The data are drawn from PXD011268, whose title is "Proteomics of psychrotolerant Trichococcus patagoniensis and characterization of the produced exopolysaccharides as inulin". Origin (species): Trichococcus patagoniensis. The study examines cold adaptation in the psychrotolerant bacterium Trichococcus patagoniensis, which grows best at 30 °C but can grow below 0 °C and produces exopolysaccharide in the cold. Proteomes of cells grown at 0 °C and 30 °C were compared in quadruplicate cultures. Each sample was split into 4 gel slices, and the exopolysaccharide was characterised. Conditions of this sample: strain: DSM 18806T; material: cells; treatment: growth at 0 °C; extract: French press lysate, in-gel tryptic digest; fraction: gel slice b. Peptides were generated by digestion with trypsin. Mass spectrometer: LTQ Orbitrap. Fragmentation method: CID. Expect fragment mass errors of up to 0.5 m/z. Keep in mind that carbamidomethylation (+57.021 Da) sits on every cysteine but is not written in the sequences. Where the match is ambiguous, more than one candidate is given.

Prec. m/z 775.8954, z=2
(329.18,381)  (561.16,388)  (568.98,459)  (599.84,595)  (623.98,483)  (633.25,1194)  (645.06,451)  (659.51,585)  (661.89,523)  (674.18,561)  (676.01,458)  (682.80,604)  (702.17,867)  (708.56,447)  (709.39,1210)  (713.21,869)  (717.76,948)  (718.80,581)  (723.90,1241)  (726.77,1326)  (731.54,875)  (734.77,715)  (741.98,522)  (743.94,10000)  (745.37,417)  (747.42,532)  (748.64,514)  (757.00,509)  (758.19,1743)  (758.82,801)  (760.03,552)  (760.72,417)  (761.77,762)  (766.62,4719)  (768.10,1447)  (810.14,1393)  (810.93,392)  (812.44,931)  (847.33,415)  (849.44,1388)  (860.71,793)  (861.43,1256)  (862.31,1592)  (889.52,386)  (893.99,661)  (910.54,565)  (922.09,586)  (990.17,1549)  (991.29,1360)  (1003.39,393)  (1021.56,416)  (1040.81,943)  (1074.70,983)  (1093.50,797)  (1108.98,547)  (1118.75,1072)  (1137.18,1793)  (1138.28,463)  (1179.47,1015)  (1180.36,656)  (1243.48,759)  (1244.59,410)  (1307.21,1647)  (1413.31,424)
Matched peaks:
766.62,prec-H2O++
1137.18,y_10+
1307.21,b_12+
990.17,y_9+
633.25,y_11++
1179.47,b_11+
1180.36,b_11+ isotope
682.80,y_12++
1138.28,y_10+ isotope
568.98,y_10++
561.16,b_5+
Putative IDs:
  VSVKM[+15.9949]ESDEASKPK - 99%
PTMs: oxidation on M5
Elemental formula: C64H111N17O25S
Intensity explained: 23%
Cleavages seen: 6 of 13
Neutral mass: 1549.776 Da
Order not fixed by the main ion series: V1-S2, E6-S11, P13-K14